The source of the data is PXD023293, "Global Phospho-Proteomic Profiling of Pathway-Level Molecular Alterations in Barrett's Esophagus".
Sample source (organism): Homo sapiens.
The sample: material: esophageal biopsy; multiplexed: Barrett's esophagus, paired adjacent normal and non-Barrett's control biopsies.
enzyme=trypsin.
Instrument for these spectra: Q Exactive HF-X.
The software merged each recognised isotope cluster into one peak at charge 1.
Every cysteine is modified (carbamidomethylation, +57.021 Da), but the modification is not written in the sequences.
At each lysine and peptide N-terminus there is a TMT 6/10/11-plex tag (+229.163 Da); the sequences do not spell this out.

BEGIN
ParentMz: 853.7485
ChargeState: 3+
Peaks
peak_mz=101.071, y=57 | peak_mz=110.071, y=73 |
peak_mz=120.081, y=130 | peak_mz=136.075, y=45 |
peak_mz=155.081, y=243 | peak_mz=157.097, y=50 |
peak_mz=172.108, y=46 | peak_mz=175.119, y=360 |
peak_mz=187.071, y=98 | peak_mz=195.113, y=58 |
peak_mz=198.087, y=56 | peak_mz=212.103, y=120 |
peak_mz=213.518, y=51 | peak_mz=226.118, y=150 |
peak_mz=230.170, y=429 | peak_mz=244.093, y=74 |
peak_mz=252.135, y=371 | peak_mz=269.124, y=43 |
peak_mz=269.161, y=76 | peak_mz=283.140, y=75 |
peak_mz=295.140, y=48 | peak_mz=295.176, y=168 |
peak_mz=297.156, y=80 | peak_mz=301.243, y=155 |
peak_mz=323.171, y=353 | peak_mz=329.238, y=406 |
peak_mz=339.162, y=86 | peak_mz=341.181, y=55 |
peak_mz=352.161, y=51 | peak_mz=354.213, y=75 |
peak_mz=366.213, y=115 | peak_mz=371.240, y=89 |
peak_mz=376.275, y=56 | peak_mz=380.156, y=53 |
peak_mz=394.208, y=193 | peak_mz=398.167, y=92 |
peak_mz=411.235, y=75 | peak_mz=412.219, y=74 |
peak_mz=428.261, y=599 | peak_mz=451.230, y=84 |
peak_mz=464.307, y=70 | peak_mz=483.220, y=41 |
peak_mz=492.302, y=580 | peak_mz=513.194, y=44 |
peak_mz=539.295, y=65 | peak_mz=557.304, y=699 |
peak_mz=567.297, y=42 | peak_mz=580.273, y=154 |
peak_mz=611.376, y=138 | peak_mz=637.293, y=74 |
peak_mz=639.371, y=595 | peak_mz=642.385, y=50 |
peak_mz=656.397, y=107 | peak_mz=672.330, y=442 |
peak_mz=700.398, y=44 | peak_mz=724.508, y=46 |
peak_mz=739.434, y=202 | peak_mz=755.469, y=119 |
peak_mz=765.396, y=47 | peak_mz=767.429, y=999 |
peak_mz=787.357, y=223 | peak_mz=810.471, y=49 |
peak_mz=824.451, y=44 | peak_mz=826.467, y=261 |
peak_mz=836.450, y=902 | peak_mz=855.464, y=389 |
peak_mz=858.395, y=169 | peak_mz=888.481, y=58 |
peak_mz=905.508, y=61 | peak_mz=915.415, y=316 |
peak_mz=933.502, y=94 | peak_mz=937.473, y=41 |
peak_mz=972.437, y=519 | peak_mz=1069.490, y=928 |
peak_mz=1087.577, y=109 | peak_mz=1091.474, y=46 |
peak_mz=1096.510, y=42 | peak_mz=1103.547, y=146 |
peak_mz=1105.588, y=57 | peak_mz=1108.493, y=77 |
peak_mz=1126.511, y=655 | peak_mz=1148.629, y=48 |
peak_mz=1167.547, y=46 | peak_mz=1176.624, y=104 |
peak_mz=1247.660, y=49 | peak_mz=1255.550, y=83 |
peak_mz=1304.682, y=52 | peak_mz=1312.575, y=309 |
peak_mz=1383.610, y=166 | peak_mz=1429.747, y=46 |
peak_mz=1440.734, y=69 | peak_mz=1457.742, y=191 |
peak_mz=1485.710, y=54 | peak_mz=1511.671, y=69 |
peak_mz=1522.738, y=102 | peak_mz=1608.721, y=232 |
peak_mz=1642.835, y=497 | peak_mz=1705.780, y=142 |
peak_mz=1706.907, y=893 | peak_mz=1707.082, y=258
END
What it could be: {"VYFQSPPGAAGEGPGGADDEGPVR": "99%"}
Elemental formula: C109[13C]4H168N29[15N]O38 | Share of listed intensity explained: 73% | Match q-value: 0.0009 | Organism: Homo sapiens | Order not fixed by the main ion series: P22-V23
Fragment assignments: 101.071 is imm(Q), 120.081 is imm(F), 136.075 is imm(Y), 155.081 is int(PG), 175.119 is y1, 187.071 is int(GE), 195.113 is int(PP), 212.103 is int(GPG), 226.118 is int(PGA), 230.170 is intact tag, 244.093 is int(GEG), 252.135 is int(PPG), 269.124 is int(GPGG), 283.140 is int(PGGA), 297.156 is int(PGAA), 301.243 is a1, 323.171 is int(PPGA), 329.238 is b1, 354.213 is y3-NH3, 371.240 is y3, 394.208 is int(PPGAA), 398.167 is int(PGGAD), 411.235 is y4-NH3, 428.261 is y4, 451.230 is int(PPGAAG), 464.307 is a2, 483.220 is int(PGAAGE), 492.302 is b2, 513.194 is int(PGGADD), 539.295 is y5-H2O, 557.304 is y5, 611.376 is a3, 639.371 is b3, 672.330 is y6, 739.434 is a4, 767.429 is b4, 787.357 is y7, 836.450 is b5-H2O, 858.395 is y8, 915.415 is y9, 933.502 is b6-H2O, 972.437 is y10, 1069.490 is y11, 1087.577 is b8-H2O, 1105.588 is b8, 1108.493 is y12-H2O, 1126.511 is y12, 1148.629 is a9, 1176.624 is b9, 1247.660 is b10, 1255.550 is y13, 1304.682 is b11, 1312.575 is y14, 1383.610 is y15, 1511.671 is y17, 1608.721 is y18, 1705.780 is y19